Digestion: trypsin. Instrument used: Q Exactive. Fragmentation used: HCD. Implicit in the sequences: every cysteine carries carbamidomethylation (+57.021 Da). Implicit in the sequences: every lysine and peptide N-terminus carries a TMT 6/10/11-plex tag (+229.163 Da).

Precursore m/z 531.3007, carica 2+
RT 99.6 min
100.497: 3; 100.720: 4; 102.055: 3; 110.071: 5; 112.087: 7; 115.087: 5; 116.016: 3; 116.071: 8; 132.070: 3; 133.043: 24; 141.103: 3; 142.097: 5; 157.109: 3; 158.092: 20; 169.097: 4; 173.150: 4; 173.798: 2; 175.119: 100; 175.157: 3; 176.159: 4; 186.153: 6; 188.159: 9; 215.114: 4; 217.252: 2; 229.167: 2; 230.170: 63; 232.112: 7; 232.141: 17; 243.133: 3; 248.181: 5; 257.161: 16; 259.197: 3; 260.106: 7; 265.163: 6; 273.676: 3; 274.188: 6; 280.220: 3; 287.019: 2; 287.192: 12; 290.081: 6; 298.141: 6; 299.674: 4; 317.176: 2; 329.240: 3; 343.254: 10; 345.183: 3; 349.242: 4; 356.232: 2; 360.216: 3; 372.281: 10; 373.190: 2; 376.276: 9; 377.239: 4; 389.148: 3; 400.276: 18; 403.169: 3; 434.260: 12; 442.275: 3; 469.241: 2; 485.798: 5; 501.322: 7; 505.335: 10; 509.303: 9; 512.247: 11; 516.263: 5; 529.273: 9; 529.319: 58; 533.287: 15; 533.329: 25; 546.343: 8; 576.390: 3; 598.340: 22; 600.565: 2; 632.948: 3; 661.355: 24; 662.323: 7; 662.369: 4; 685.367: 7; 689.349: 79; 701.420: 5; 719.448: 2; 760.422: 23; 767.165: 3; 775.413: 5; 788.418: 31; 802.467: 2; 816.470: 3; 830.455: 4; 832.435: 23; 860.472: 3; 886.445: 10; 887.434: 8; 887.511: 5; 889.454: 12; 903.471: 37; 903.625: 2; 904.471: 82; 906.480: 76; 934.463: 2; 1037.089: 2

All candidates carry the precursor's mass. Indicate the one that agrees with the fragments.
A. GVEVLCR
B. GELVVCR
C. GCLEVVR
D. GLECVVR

D, namely GLECVVR. Count the b and y ions that match: 4 for A, 6 for B, 7 for C and 10 for D.

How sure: firm
Interpreted peaks:
* 102.055 = Imm-E
* 112.087 = Imm-R-NH3
* 133.043 = Imm-C(cam)
* 157.109 = y(1)-H2O
* 158.092 = y(1)-NH3
* 175.119 = y(1)
* 230.170 = whole tag
* 257.161 = y(2)-NH3
* 259.197 = a(1)
* 274.188 = y(2)
* 287.192 = b(1)
* 356.232 = y(3)-NH3
* 372.281 = a(2)
* 389.148 = ECV internal
* 400.276 = b(2)
* 403.169 = LEC internal
* 501.322 = a(3)
* 516.263 = y(4)-NH3
* 529.319 = b(3)
* 533.287 = y(4)
* 661.355 = a(4)
* 662.323 = y(5)
* 662.369 = a(4) isotope
* 689.349 = b(4)
* 760.422 = a(5)
* 775.413 = y(6)
* 788.418 = b(5)